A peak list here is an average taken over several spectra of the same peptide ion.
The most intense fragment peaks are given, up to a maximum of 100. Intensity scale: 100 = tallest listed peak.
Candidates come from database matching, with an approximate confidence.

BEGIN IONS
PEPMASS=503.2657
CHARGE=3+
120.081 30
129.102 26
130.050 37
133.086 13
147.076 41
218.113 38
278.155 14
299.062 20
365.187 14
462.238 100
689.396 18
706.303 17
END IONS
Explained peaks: F immonium at 120.08; y1-H2O at 129.10; y2 at 278.16; y3 at 365.19; y4 at 462.24; b6 at 689.40; y6 at 706.30
Call: KFNLSVIEDPSMK - 90%
Mods: none
Intensity explained: 60%
Cleavages seen: 5 of 12
From protein: Serpin B7 (SERPINB7, O75635)
Location: 213-225
Species: Homo sapiens

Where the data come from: Sample from Homo sapiens. The technique used to fragment the peptides was HCD.